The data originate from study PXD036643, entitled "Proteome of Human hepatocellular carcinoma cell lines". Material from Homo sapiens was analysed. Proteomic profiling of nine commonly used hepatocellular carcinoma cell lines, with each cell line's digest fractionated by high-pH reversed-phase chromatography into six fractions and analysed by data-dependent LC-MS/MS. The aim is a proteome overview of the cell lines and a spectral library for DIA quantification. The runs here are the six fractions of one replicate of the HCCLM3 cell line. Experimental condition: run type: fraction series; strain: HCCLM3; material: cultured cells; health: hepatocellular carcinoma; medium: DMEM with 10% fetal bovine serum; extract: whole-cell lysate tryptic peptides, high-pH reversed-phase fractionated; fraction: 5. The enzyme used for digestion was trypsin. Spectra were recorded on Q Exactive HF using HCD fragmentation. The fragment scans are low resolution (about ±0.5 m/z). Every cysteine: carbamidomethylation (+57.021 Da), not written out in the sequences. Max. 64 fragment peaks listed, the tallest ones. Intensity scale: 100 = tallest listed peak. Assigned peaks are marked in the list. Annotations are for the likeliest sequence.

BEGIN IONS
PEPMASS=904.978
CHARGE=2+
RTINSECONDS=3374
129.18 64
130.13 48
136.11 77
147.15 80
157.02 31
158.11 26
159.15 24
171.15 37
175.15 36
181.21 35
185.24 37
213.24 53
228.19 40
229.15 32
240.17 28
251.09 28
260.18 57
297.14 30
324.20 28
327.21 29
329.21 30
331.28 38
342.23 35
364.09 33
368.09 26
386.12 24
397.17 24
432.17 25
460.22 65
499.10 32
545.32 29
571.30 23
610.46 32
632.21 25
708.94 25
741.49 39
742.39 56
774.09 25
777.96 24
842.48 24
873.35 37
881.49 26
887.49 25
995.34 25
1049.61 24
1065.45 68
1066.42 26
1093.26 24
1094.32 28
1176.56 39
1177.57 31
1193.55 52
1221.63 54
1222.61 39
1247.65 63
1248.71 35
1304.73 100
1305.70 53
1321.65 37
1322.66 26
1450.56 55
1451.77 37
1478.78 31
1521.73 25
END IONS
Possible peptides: not identified